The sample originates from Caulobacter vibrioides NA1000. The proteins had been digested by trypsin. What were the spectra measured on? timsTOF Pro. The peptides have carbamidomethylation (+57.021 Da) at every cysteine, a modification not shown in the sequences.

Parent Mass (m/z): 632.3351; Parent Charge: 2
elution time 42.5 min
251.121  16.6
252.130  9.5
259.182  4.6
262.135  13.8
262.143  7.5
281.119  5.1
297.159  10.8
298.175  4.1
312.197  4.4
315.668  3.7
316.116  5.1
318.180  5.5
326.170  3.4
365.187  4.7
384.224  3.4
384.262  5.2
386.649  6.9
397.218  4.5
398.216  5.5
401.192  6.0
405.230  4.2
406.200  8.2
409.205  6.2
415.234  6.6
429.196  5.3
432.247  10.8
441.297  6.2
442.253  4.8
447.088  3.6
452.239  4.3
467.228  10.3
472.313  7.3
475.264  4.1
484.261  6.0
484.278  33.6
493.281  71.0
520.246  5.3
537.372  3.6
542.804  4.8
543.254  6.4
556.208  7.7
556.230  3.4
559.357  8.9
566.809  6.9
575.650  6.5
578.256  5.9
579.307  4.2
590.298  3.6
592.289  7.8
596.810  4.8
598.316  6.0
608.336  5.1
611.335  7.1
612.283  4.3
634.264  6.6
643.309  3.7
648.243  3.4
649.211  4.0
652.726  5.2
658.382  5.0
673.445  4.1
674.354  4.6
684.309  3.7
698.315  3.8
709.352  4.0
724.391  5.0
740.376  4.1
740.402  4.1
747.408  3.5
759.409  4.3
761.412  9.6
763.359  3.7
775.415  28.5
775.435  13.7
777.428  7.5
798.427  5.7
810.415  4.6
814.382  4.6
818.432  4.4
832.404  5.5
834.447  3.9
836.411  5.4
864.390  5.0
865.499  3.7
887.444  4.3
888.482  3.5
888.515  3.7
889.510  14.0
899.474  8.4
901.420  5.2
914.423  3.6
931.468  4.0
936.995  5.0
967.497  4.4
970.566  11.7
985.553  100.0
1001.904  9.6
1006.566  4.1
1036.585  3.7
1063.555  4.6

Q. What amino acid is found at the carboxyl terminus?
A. K, that is, lysine.

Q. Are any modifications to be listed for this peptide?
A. Modifications to report: none.

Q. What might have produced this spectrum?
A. MFPLTIEGLDK - high, 99%

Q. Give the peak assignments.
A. a2 = 251.121; y2 = 262.143; y4 = 432.247; y9-H2O^2 = 484.278; y9^2 = 493.281; y10^2 = 566.809; b5 = 590.298; int PLTIEG = 611.335; y7 = 775.415; y8 = 888.515; y9 = 985.553

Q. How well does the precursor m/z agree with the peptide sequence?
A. Against the calculated m/z of 632.3363, the error is -1.9 ppm.